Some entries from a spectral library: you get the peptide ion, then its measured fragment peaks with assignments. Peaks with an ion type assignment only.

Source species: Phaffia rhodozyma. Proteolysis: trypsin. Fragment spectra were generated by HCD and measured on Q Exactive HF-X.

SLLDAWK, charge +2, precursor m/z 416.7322
129.102 (6.2) [y1-H2O] | 130.086 (4.2) [y1-NH3] | 147.113 (10.7) [y1] | 159.092 (16.5) [imm W] | 173.128 (100.0) [a2] | 201.123 (24.2) [b2]
300.155 (7.4) [int. LDA] | 333.192 (15.4) [y2] | 404.228 (16.3) [y3] | 486.233 (3.6) [int. LDAW] | 519.256 (15.5) [y4] | 632.339 (41.3) [y5]
P(correct): 0.98

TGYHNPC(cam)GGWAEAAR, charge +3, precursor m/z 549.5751
110.072 (30.0) [imm H] | 136.076 (43.0) [imm Y] | 159.092 (75.7) [imm W] | 175.119 (66.1) [y1] | 246.156 (44.1) [y2] | 317.193 (36.8) [y3]
343.666 (8.3) [y6-NH3(2+)] | 446.235 (53.0) [y4] | 517.272 (100.0) [y5] | 573.242 (32.3) [b5] | 760.374 (12.8) [y7] | 817.394 (42.1) [y8]
944.367 (25.1) [b9]
P(correct): 0.99

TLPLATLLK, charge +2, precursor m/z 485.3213
129.102 (7.2) [y1-H2O] | 130.086 (5.8) [y1-NH3] | 147.113 (11.6) [y1] | 183.149 (19.8) [int. LP-CO] | 187.144 (100.0) [a2] | 211.144 (11.5) [int. LP]
215.139 (16.0) [b2] | 260.196 (5.0) [y2] | 268.166 (3.4) [int. LAT-H2O] | 282.181 (8.9) [int. PLA] | 286.176 (3.3) [int. LAT] | 373.280 (3.6) [y3]
378.254 (61.6) [y7(2+)] | 383.228 (7.4) [int. PLAT] | 399.260 (3.0) [int. LATL] | 407.265 (1.5) [b4-H2O] | 468.318 (5.2) [a5] | 474.327 (5.3) [y4]
478.302 (9.1) [b5-H2O] | 496.312 (10.4) [b5] | 527.355 (1.6) [y5-H2O] | 545.365 (27.3) [y5] | 609.396 (6.0) [int. PLATLL] | 658.449 (17.3) [y6]
737.489 (1.6) [y7-H2O] | 755.502 (45.3) [y7]
P(correct): 0.99

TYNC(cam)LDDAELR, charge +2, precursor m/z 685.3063
136.076 (13.2) [imm Y] | 175.119 (21.9) [y1] | 237.123 (100.0) [a2] | 247.086 (3.4) [int. NC(cam)-CO] | 265.118 (21.6) [b2] | 275.081 (14.0) [int. NC(cam)]
278.113 (4.4) [int. YN] | 288.203 (18.7) [y2] | 379.161 (6.1) [b3] | 417.245 (5.4) [y3] | 488.282 (20.5) [y4] | 603.309 (21.2) [y5]
718.336 (46.0) [y6] | 831.419 (37.8) [y7] | 991.450 (26.8) [y8] | 1088.466 (14.6) [y9-NH3] | 1105.494 (50.3) [y9]
P(correct): 0.99